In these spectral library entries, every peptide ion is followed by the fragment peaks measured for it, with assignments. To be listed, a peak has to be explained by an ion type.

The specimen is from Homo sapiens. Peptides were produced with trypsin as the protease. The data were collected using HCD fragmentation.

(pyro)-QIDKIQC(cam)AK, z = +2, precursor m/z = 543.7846
- 129.102 100% = y1-18
- 130.086 18% = y1-17
- 133.043 9% = C(cam) immonium
- 147.112 32% = y1
- 197.128 23% = a2
- 200.139 9% = y2-18
- 201.124 6% = y2-17
- 218.149 14% = y2
- 225.123 9% = b2
- 365.700 5% = y6-17^2+
- 374.212 18% = y6^2+
- 378.179 25% = y3
- 431.725 5% = y7^2+
- 468.244 8% = b4
- 488.227 10% = y4-18
- 489.212 18% = y4-17
- 506.239 24% = y4
- 535.273 5% = precursor-17^2+
- 553.333 6% = a5
- 563.321 10% = b5-18
- 581.327 21% = b5
- 619.323 36% = y5
- 709.385 5% = b6
Probability correct: 99%

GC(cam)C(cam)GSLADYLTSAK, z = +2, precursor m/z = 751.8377
- 129.102 100% = y1-18
- 130.086 37% = y1-17
- 133.043 51% = C(cam) immonium
- 136.076 71% = Y immonium
- 147.113 63% = y1
- 190.064 21% = a2
- 200.139 9% = y2-18
- 201.123 24% = y2-17
- 218.059 54% = b2
- 218.150 20% = y2
- 258.144 20% = internal GSL
- 287.080 39% = internal C(cam)GS-18
- 305.091 20% = internal C(cam)GS
- 305.180 17% = y3
- 406.233 28% = y4
- 519.314 16% = y5
- 682.369 19% = y6
- 797.395 31% = y7
- 868.438 61% = y8
- 981.508 18% = y9
- 1125.580 38% = y11
- 1285.585 21% = y12
Probability correct: 99%

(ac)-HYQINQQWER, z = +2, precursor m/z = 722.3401
- 110.071 3% = H immonium
- 136.076 4% = Y immonium
- 152.082 93% = a1
- 159.092 4% = W immonium
- 175.119 16% = y1
- 180.077 17% = b1
- 315.146 27% = a2
- 325.130 25% = b2-18
- 343.140 41% = b2
- 453.191 11% = b3-18
- 471.198 19% = b3
- 618.297 8% = y4
- 713.336 44% = precursor-18^2+
- 746.353 6% = y5
- 860.400 29% = y6
- 973.484 38% = y7
- 1101.543 100% = y8
- 1264.607 55% = y9
Probability correct: 99%

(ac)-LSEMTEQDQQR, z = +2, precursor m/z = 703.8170
- 128.108 79% = a1
- 175.120 34% = y1
- 215.140 19% = a2
- 225.124 89% = b2-18
- 243.135 16% = b2
- 303.179 19% = y2
- 354.169 57% = b3-18
- 372.179 35% = b3
- 414.212 14% = y3-17
- 431.240 65% = y3
- 546.267 51% = y4
- 657.295 19% = y5-17
- 674.329 72% = y5
- 803.373 38% = y6
- 904.412 100% = y7
- 1035.442 59% = y8
- 1164.508 17% = y9
Probability correct: 99%